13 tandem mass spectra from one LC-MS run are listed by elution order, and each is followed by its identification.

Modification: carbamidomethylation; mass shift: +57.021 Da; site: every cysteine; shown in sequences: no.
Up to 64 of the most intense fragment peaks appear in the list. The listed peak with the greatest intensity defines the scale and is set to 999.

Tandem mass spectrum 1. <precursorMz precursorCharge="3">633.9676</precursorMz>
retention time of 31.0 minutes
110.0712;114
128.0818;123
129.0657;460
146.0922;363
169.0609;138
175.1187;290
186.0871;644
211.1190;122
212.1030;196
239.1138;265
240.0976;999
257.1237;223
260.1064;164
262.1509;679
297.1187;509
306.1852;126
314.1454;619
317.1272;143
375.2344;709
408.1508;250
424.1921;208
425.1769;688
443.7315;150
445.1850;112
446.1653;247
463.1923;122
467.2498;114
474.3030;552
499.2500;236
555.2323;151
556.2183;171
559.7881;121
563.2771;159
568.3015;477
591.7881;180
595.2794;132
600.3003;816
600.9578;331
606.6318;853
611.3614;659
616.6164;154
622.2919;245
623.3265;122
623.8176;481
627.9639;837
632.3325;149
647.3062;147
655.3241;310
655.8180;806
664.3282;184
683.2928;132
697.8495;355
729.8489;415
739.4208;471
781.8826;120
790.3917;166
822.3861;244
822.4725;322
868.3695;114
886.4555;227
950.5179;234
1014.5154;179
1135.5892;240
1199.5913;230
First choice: QQGQMQGQQM(+15.99)QHVISR (confidence 99%)
Theoretical neutral mass: 1898.8839 Da | Share of listed intensity explained: 75% | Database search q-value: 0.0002 | Order not shown by the fragments: G7-Q8
Fragment annotation: 110.0712 = imm H; 175.1187 = y1; 186.0871 = internal QG; 239.1138 = b2-H2O; 240.0976 = b2-NH3; 257.1237 = b2; 260.1064 = internal QM; 262.1509 = y2; 297.1187 = b3-NH3; 306.1852 = y5++; 314.1454 = b3; 317.1272 = internal GQM; 375.2344 = y3; 424.1921 = b4-H2O; 425.1769 = b4-NH3; 443.7315 = y7++; 445.1850 = internal QGQM; 474.3030 = y4; 499.2500 = y8-NH3++; 555.2323 = b5-H2O; 556.2183 = b5-NH3; 563.2771 = y9-NH3++; 568.3015 = y10-CH4SO++; 591.7881 = y10-NH3++; 600.3003 = y10++; 611.3614 = y5; 627.9639 = precursor-H2O+++; 632.3325 = y11-CH4SO++; 655.3241 = y11-H2O++; 655.8180 = y11-NH3++; 664.3282 = y11++; 683.2928 = b6-H2O; 697.8495 = y12-CH4SO++; 729.8489 = y12++; 739.4208 = y6; 790.3917 = y14-CH4SO++; 822.3861 = y14++; 868.3695 = b8-H2O; 886.4555 = y7; 950.5179 = y8-CH4SO; 1014.5154 = y8; 1135.5892 = y10-CH4SO; 1199.5913 = y10

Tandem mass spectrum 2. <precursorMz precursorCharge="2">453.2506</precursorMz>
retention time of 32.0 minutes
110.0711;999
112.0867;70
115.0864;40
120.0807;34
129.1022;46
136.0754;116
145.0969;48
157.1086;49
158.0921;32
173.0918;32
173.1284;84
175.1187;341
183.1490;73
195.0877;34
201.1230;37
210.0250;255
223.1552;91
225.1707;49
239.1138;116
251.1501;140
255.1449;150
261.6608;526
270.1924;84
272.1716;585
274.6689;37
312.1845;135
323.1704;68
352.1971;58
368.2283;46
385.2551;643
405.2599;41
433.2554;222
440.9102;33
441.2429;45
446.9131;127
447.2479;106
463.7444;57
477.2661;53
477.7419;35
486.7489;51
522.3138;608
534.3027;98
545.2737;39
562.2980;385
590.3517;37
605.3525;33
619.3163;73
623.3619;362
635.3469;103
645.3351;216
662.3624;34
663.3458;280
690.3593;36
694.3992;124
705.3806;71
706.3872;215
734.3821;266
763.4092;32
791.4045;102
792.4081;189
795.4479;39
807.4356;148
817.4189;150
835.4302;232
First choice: ISDIASTAK (confidence 90%)
Theoretical neutral mass: 904.4866 Da | Share of listed intensity explained: 5% | Order not shown by the fragments: A5-K9
Fragment annotation: 129.1022 = y1-H2O; 173.1284 = a2; 201.1230 = b2; 477.2661 = y5; 590.3517 = y6; 705.3806 = y7; 792.4081 = y8

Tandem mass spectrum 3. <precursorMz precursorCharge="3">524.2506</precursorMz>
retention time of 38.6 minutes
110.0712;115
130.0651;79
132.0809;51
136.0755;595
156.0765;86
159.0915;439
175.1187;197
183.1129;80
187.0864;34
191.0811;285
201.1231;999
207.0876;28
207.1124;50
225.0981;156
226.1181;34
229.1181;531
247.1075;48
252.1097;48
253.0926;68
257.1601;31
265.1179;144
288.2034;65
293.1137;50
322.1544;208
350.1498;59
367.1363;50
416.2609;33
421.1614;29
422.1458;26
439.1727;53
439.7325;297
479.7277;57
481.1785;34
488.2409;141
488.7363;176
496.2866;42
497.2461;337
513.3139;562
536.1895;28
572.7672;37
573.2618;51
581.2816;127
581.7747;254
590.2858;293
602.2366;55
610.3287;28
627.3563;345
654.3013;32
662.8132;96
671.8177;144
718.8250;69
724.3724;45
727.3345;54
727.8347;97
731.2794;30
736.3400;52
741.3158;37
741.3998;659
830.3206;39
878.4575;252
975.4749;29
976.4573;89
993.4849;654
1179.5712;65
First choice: VEYWDHNNPQIR (confidence 99%)
Theoretical neutral mass: 1569.7324 Da | Share of listed intensity explained: 87% | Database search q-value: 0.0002 | Order not shown by the fragments: none
Fragment annotation: 110.0712 = imm H; 136.0755 = imm Y; 159.0915 = imm W; 175.1187 = y1; 201.1231 = a2; 225.0981 = internal DH-CO; 226.1181 = internal PQ; 229.1181 = b2; 252.1097 = internal HN; 253.0926 = internal DH; 257.1601 = y4++; 265.1179 = internal EY-CO; 288.2034 = y2; 293.1137 = internal EY; 322.1544 = internal YW-CO; 350.1498 = internal YW; 367.1363 = internal DHN; 416.2609 = y3; 439.1727 = internal WDH; 439.7325 = y7++; 481.1785 = internal DHNN; 488.2409 = y8-H2O++; 488.7363 = y8-NH3++; 496.2866 = y4-NH3; 497.2461 = y8++; 513.3139 = y4; 581.2816 = y9-H2O++; 581.7747 = y9-NH3++; 590.2858 = y9++; 602.2366 = internal YWDH; 610.3287 = y5-NH3; 627.3563 = y5; 662.8132 = y10-H2O++; 671.8177 = y10++; 724.3724 = y6-NH3; 727.3345 = y11-H2O++; 736.3400 = y11++; 741.3998 = y6; 878.4575 = y7; 975.4749 = y8-H2O; 976.4573 = y8-NH3; 993.4849 = y8; 1179.5712 = y9

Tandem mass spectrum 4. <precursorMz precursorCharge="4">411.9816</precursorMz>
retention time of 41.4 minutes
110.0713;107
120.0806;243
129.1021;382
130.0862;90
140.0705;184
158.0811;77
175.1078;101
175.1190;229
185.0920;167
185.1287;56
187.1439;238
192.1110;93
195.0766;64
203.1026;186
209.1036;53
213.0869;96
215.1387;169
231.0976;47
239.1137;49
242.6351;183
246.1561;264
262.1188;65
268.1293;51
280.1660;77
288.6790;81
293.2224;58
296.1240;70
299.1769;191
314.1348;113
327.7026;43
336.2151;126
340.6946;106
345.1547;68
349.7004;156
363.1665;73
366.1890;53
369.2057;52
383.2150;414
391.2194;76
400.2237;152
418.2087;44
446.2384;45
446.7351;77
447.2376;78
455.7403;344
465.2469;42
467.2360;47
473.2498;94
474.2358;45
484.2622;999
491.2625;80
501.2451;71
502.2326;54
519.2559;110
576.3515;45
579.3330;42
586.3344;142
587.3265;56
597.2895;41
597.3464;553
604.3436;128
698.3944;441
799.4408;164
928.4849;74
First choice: IKFNTLETTLTHAR (confidence 98%)
Theoretical neutral mass: 1643.8995 Da | Share of listed intensity explained: 74% | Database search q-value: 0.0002 | Order not shown by the fragments: I1-T5
Fragment annotation: 110.0713 = imm H; 120.0806 = imm F; 175.1078 = internal TT-CO; 175.1190 = y1; 185.0920 = internal TT-H2O; 187.1439 = internal TL-CO; 192.1110 = y3++; 203.1026 = internal TT; 209.1036 = internal HA; 213.0869 = internal ET-H2O; 215.1387 = internal TL; 231.0976 = internal ET; 239.1137 = internal TH; 242.6351 = y4++; 246.1561 = y2; 262.1188 = internal FN; 299.1769 = y5++; 340.6946 = y6-H2O++; 345.1547 = internal FNT-H2O; 349.7004 = y6++; 363.1665 = internal FNT; 366.1890 = y3-NH3; 383.2150 = y3; 391.2194 = y7-H2O++; 400.2237 = y7++; 455.7403 = y8-H2O++; 467.2360 = y4-NH3; 484.2622 = y4; 491.2625 = internal KFNT; 576.3515 = a5; 579.3330 = y5-H2O; 586.3344 = b5-H2O; 597.3464 = y5; 604.3436 = b5; 698.3944 = y6; 799.4408 = y7; 928.4849 = y8

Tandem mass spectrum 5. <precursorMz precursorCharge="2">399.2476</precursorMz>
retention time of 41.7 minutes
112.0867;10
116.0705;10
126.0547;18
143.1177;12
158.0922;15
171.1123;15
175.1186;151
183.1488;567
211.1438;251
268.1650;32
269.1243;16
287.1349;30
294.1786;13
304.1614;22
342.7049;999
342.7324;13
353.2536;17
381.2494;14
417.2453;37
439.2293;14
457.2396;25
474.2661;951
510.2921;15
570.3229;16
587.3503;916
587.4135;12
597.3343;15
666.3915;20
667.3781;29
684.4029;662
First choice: IPLGLER (confidence 99%)
Theoretical neutral mass: 796.4807 Da | Share of listed intensity explained: 98% | Order not shown by the fragments: none
Fragment annotation: 112.0867 = imm R-NH3; 143.1177 = internal LG-CO; 158.0922 = y1-NH3; 171.1123 = internal LG; 175.1186 = y1; 183.1488 = a2; 211.1438 = b2; 268.1650 = internal PLG; 287.1349 = y2-NH3; 294.1786 = y5++; 304.1614 = y2; 342.7049 = y6++; 353.2536 = a4; 381.2494 = b4; 417.2453 = y3; 457.2396 = y4-NH3; 474.2661 = y4; 510.2921 = internal PLGLE; 570.3229 = y5-NH3; 587.3503 = y5; 666.3915 = y6-H2O; 667.3781 = y6-NH3; 684.4029 = y6

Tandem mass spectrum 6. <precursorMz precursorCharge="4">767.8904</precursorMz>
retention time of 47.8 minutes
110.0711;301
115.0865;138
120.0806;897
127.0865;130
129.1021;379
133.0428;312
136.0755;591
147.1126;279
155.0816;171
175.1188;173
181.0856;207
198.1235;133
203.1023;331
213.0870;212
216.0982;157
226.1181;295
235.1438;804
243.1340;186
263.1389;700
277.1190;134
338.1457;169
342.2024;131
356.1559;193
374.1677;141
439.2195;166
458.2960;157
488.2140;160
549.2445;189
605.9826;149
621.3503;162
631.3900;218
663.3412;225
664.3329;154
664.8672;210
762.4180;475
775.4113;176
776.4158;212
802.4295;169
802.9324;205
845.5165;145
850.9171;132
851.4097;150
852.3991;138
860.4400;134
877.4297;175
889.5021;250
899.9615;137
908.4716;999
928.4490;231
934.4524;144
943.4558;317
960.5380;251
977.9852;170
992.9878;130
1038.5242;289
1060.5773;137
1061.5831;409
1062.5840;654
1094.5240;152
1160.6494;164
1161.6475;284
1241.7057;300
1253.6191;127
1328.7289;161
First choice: KATTFNVFESQPDFQSPNGQTITINRK (confidence 90%)
Theoretical neutral mass: 3067.5363 Da | Share of listed intensity explained: 36% | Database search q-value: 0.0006 | Order not shown by the fragments: K1-N6, F8-E9, S10-Q11, P12-D13, F14-Q15, P17-Q20, T21-I22, T23-R26
Fragment annotation: 120.0806 = imm F; 129.1021 = y1-H2O; 147.1126 = y1; 356.1559 = internal SPNG; 488.2140 = internal QPDF; 605.9826 = y16+++; 621.3503 = y11++; 631.3900 = y5; 663.3412 = b6; 664.8672 = y12++; 762.4180 = b7; 802.4295 = y14++; 802.9324 = y14++ isotope; 845.5165 = y7; 899.9615 = y16-NH3++; 908.4716 = y16++; 1038.5242 = b9; 1241.7057 = y11; 1253.6191 = b11; 1328.7289 = y12

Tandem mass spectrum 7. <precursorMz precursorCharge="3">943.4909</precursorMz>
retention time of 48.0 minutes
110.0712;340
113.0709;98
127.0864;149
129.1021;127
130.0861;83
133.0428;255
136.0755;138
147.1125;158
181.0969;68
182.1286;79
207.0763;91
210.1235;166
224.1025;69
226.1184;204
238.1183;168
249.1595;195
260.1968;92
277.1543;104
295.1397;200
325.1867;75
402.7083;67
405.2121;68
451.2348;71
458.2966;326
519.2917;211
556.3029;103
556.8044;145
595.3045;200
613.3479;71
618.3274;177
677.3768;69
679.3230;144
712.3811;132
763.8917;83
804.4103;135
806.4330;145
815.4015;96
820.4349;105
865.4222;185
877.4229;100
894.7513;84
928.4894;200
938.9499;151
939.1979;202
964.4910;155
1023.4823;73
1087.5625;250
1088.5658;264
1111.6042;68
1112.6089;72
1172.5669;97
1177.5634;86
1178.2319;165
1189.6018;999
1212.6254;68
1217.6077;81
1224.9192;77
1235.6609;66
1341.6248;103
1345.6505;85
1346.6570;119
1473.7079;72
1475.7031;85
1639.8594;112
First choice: IYQTATHLPKVCNIPQVSVCPFQK (confidence 90%)
Theoretical neutral mass: 2827.4513 Da | Share of listed intensity explained: 49% | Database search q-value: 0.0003 | Order not shown by the fragments: I1-Y2, T4-H7, P9-N13, P15-Q16, S18-V19, P21-Q23
Fragment annotation: 110.0712 = imm H; 129.1021 = y1-H2O; 130.0861 = y1-NH3; 133.0428 = imm C(cam); 136.0755 = imm Y; 147.1125 = y1; 226.1184 = internal PQ; 249.1595 = a2; 277.1543 = b2; 325.1867 = internal NIP; 405.2121 = b3; 519.2917 = y4; 595.3045 = y10++; 679.3230 = y5; 712.3811 = internal PKVCNI; 763.8917 = b13++; 815.4015 = b7; 820.4349 = b14++; 865.4222 = y7; 928.4894 = b8; 964.4910 = y8; 1172.5669 = y10-NH3; 1189.6018 = y10; 1212.6254 = y21++; 1639.8594 = b14

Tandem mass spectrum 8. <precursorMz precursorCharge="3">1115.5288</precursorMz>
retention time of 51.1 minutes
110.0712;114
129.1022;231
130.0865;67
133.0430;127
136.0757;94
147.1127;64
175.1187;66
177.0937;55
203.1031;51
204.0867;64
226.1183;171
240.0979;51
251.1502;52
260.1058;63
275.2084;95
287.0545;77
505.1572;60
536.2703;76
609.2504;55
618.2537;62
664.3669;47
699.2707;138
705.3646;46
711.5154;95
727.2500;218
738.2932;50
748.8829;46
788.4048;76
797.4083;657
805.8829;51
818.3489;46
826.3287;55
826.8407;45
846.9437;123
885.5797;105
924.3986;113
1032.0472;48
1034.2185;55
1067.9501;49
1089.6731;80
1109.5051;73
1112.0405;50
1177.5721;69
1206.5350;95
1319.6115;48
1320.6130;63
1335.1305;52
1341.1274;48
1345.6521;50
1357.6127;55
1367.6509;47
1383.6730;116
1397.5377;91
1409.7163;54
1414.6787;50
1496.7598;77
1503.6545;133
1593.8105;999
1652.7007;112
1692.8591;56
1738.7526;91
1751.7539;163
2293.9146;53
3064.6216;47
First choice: YDKSDESVENDDLAAVPSCCGFSSPLLIKK (confidence 90%)
Theoretical neutral mass: 3343.5588 Da | Share of listed intensity explained: 62% | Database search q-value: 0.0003 | Order not shown by the fragments: Y1-D5, S7-V8, E9-D11, L13-A15, G21-F22, P25-I28
Fragment annotation: 129.1022 = y1-H2O; 130.0865 = y1-NH3; 133.0430 = imm C(cam); 136.0757 = imm Y; 147.1127 = y1; 275.2084 = y2; 609.2504 = b5; 699.2707 = b12++; 705.3646 = y12++; 711.5154 = y6; 738.2932 = b6; 748.8829 = y13++; 788.4048 = y14-H2O++; 797.4083 = y14++; 818.3489 = b15-NH3++; 826.8407 = b15++; 846.9437 = y15++; 885.5797 = y8; 924.3986 = b8; 1032.0472 = y19++; 1089.6731 = y10; 1109.5051 = precursor-H2O+++; 1397.5377 = b12; 1409.7163 = y12; 1496.7598 = y13; 1593.8105 = y14; 1652.7007 = b15; 1692.8591 = y15; 1751.7539 = b16

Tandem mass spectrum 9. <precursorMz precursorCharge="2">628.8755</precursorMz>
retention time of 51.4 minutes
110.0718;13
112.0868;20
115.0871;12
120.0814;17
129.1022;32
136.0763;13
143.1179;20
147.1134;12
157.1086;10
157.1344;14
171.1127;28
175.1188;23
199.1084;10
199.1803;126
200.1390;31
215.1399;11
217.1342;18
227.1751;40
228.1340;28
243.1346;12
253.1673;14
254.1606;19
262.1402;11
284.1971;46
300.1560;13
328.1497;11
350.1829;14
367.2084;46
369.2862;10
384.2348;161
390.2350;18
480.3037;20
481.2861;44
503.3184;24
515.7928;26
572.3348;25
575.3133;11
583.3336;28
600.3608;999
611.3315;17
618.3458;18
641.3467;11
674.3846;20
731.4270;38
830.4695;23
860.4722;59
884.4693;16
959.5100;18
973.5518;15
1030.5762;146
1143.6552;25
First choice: LLGLELDLKDK (confidence 99%)
Theoretical neutral mass: 1255.7388 Da | Share of listed intensity explained: 28% | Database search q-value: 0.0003 | Order not shown by the fragments: none
Fragment annotation: 129.1022 = y1-H2O; 147.1134 = y1; 199.1803 = a2; 227.1751 = b2; 262.1402 = y2; 284.1971 = b3; 300.1560 = internal GLE; 390.2350 = y3; 503.3184 = y4; 515.7928 = y9++; 572.3348 = y10++; 618.3458 = y5; 731.4270 = y6; 860.4722 = y7; 973.5518 = y8; 1030.5762 = y9; 1143.6552 = y10

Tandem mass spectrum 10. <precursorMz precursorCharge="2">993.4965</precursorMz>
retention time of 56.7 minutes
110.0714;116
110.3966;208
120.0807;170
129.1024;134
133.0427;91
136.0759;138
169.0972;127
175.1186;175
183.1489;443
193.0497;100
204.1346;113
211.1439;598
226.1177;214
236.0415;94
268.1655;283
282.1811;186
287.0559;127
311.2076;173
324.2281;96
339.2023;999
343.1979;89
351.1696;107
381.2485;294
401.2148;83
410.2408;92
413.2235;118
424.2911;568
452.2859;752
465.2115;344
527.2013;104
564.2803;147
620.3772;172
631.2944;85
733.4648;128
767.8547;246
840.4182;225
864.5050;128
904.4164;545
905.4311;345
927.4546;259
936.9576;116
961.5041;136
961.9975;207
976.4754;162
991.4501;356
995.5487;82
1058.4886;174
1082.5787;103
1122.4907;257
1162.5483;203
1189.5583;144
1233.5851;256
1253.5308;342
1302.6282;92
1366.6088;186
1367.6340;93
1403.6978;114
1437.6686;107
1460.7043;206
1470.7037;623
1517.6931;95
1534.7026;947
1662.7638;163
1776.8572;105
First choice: LPLGAPALMMSPQDVNM(+15.99)GK (confidence 99%)
Theoretical neutral mass: 1984.9784 Da | Share of listed intensity explained: 74% | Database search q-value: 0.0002 | Order not shown by the fragments: P6-A7, P12-D14, G18-K19
Fragment annotation: 129.1024 = y1-H2O; 169.0972 = internal AP; 183.1489 = a2; 204.1346 = y2; 211.1439 = b2; 226.1177 = internal PQ; 268.1655 = internal PLG; 282.1811 = internal PAL; 324.2281 = b3; 339.2023 = internal PLGA; 351.1696 = y3; 381.2485 = b4; 401.2148 = y4-CH4SO; 413.2235 = internal PALM; 424.2911 = a5; 452.2859 = b5; 465.2115 = y4; 564.2803 = y5; 620.3772 = b7; 631.2944 = internal PALMMS; 733.4648 = b8; 767.8547 = y14++; 840.4182 = y8-CH4SO; 864.5050 = b9; 904.4164 = y8; 927.4546 = y9-CH4SO; 936.9576 = y18++; 991.4501 = y9; 995.5487 = b10; 1058.4886 = y10-CH4SO; 1082.5787 = b11; 1122.4907 = y10; 1253.5308 = y11; 1366.6088 = y12; 1470.7037 = y14-CH4SO; 1517.6931 = y14-NH3; 1534.7026 = y14; 1662.7638 = y16

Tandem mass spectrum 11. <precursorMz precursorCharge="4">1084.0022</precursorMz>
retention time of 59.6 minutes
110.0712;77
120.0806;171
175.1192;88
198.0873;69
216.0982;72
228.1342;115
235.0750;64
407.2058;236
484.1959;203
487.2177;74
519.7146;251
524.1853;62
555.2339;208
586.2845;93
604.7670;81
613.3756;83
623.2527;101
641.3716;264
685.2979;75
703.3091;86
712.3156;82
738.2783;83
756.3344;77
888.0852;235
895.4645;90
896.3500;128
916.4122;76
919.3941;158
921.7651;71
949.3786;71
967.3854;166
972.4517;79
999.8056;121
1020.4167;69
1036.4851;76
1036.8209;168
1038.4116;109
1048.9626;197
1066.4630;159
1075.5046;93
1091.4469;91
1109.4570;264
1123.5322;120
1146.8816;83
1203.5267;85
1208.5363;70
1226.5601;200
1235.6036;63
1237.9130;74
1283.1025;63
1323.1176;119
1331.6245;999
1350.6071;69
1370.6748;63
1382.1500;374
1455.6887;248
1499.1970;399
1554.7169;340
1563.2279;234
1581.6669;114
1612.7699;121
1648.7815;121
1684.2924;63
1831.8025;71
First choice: M(+15.99)GTSMVDSAAAAVQSFTPINQIHQHLCAFHFYAYDMTR (confidence 95%); alternatively MGTSM(+15.99)VDSAAAAVQSFTPINQIHQHLCAFHFYAYDMTR (confidence 5%)
Theoretical neutral mass: 4331.9649 Da | Share of listed intensity explained: 73% | Order not shown by the fragments: M1-M5, S8-A9, N20-I22, H23-Q24, H25-L26, C27-A28, Y34-D35, M36-T37
Fragment annotation under the best match: 110.0712 = imm H; 120.0806 = imm F; 175.1192 = y1; 198.0873 = internal QS-H2O; 216.0982 = internal QS; 228.1342 = internal VQ; 407.2058 = y3; 524.1853 = b5; 623.2527 = b6; 685.2979 = y5; 738.2783 = b7; 756.3344 = y6; 888.0852 = y21+++; 896.3500 = b9; 916.4122 = y14++; 919.3941 = y7; 921.7651 = y22+++; 949.3786 = b10-H2O; 967.3854 = b10; 999.8056 = y24+++; 1020.4167 = b11-H2O; 1038.4116 = b11; 1048.9626 = y16++; 1066.4630 = y8; 1075.5046 = y26+++; 1091.4469 = b12-H2O; 1109.4570 = b12; 1203.5267 = y9; 1208.5363 = b13; 1226.5601 = y19++; 1283.1025 = y20++; 1323.1176 = y21-NH3++; 1331.6245 = y21++; 1350.6071 = y10; 1382.1500 = y22++; 1455.6887 = y23++; 1499.1970 = y24++; 1554.7169 = y25-NH3++; 1563.2279 = y25++; 1581.6669 = y12; 1612.7699 = y26++; 1831.8025 = y14

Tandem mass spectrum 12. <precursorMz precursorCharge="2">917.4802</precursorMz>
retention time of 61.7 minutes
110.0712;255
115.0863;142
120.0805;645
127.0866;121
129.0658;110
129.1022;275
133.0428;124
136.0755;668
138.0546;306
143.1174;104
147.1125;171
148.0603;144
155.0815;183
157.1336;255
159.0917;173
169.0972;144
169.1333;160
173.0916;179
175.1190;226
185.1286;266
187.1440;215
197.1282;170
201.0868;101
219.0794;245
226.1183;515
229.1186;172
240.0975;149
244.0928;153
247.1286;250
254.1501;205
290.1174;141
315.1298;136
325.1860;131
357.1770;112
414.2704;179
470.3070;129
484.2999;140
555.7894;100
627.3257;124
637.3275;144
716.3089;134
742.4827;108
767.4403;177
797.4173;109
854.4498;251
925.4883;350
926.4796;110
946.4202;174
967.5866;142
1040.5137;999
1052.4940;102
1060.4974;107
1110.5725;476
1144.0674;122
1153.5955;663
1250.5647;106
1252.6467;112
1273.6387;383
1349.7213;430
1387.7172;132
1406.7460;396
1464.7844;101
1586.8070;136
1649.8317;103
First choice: AIGDAGPVIDAGGIFAYAR (confidence 99%)
Theoretical neutral mass: 1832.9421 Da | Share of listed intensity explained: 53% | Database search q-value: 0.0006 | Order not shown by the fragments: A1-I2, G3-D4, P7-V8, G12-I14, F15-A18
Fragment annotation: 120.0805 = imm F; 127.0866 = internal GP-CO; 129.0658 = internal AG; 136.0755 = imm Y; 155.0815 = internal GP; 157.1336 = a2; 169.1333 = internal PV-CO; 175.1190 = y1; 185.1286 = b2; 197.1282 = internal PV; 226.1183 = internal AGP; 229.1186 = internal ID; 244.0928 = internal GDA; 254.1501 = internal GPV; 325.1860 = internal AGPV; 357.1770 = b4; 627.3257 = y5; 854.4498 = y8; 925.4883 = y9; 1040.5137 = y10; 1153.5955 = y11; 1349.7213 = y13; 1406.7460 = y14; 1649.8317 = y17

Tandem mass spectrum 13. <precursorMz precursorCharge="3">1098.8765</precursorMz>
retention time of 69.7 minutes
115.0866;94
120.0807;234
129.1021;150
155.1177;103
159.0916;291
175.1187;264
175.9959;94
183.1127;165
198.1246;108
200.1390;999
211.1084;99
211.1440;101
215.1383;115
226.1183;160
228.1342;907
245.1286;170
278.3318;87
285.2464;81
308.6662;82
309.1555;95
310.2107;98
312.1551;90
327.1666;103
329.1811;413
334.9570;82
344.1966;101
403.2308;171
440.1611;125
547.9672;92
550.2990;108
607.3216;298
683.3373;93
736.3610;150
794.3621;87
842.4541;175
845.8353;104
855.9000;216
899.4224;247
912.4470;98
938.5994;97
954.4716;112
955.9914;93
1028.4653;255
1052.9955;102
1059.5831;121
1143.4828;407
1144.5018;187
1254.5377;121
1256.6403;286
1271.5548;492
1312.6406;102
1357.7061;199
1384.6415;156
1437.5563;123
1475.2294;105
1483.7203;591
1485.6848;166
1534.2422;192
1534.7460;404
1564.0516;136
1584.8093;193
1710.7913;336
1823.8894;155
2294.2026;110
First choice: NITPFVTLFHWDLPQTLQDEYEGFLDR (confidence 99%)
Theoretical neutral mass: 3293.6033 Da | Share of listed intensity explained: 74% | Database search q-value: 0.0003 | Order not shown by the fragments: N1-I2, P4-D12, P14-Q15, L25-D26
Fragment annotation: 120.0807 = imm F; 159.0916 = imm W; 175.1187 = y1; 198.1246 = internal PQ-CO; 200.1390 = a2; 211.1084 = b2-NH3; 211.1440 = internal LP; 215.1383 = internal IT; 226.1183 = internal PQ; 228.1342 = b2; 245.1286 = internal PF; 309.1555 = internal PQT-H2O; 312.1551 = b3-NH3; 327.1666 = internal PQT; 329.1811 = b3; 344.1966 = internal PFV; 403.2308 = y3; 550.2990 = y4; 607.3216 = y5; 683.3373 = internal PQTLQD; 736.3610 = y6; 855.9000 = y14++; 899.4224 = y7; 912.4470 = y15++; 955.9914 = b16++; 1028.4653 = y8; 1143.4828 = y9; 1254.5377 = y10-NH3; 1271.5548 = y10; 1384.6415 = y11; 1483.7203 = y24++; 1485.6848 = y12; 1534.2422 = y25++; 1534.7460 = y25++ isotope; 1584.8093 = b13; 1710.7913 = y14; 1823.8894 = y15

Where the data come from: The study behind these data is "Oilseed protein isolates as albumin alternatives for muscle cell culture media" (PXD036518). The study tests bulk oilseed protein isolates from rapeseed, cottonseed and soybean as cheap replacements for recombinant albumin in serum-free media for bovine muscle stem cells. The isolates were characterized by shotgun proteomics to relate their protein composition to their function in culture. Sample details: organism: Brassica napus; material: rapeseed protein isolate; extract: alkaline extraction, acid precipitation, soluble at pH 7.2, ultrafiltration 3 kDa. Protease for the digest: trypsin. MS/MS on Orbitrap Exploris 480, fragmentation by HCD.